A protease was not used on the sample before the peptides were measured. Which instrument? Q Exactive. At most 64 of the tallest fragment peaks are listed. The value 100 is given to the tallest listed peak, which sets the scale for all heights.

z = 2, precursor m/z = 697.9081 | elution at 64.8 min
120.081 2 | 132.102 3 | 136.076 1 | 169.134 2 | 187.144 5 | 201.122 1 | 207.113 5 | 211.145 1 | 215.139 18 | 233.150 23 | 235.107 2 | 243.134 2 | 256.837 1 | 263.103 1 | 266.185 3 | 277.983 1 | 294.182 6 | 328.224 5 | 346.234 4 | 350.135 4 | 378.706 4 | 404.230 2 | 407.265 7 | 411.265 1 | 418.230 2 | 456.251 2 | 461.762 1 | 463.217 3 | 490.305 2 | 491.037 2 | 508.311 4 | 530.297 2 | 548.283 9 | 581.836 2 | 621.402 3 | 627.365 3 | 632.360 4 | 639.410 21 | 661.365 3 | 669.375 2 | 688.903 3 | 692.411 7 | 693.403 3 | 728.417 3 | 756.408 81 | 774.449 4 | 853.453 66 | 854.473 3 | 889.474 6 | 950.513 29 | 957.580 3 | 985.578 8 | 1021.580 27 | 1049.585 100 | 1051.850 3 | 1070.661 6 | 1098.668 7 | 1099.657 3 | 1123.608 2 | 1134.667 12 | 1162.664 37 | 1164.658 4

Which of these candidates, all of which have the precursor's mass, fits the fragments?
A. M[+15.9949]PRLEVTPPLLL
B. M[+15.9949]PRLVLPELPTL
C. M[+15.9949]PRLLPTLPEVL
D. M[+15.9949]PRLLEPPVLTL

D. Matching b and y ions: 2 for A, 6 for B, 4 for C and 13 for D.

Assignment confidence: near certain
What each peak is:
b(9): 1049.585
b(6): 756.408
b(7): 853.453
b(10): 1162.664
b(8): 950.513
a(9): 1021.580
y(2): 233.150
y(6): 639.410
y(2)-H2O: 215.139
a(10): 1134.667
b(9)-CH4SO: 985.578
b(6)-CH4SO: 692.411
b(10)-CH4SO: 1098.668
int(PPVL): 407.265
int(PPV): 294.182
y(3)-H2O: 328.224
b(11)++: 632.360
b(6)++: 378.706
y(3): 346.234
int(PPVLT): 508.311
a(6): 728.417
precursor-H2O++: 688.903
b(5): 627.365
y(1): 132.102
y(6)-H2O: 621.402
int(LE): 243.134
b(10)++: 581.836
b(7)-H2O++: 418.230